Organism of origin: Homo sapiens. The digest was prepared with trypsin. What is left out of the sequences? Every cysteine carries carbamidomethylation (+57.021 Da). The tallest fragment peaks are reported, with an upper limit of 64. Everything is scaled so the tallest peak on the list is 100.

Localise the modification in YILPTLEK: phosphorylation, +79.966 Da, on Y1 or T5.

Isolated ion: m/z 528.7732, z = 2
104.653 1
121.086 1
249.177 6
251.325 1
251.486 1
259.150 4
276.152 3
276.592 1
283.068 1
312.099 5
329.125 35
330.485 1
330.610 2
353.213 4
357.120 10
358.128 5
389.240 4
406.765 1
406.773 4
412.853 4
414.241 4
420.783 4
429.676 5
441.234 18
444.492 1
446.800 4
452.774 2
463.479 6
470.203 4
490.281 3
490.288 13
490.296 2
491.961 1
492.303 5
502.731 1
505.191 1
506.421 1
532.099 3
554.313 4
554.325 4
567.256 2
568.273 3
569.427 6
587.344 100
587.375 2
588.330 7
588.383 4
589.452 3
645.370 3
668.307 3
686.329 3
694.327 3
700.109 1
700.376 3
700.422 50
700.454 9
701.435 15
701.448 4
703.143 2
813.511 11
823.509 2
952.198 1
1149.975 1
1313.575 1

With the modification on Y1 there is a fit to y4 at 490.288, y5 at 587.344 and y6 at 700.422; with it on T5 there is not. With the modification at Y1, the peptide reads Y[Phospho]ILPTLEK.

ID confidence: 0.99
Ion assignments: 276.152 [y2], 329.125 [a2], 357.120 [b2], 389.240 [y3], 441.234 [int(PTLE)], 470.203 [b3], 490.288 [y4], 567.256 [b4], 587.344 [y5], 668.307 [b5], 700.422 [y6], 813.511 [y7]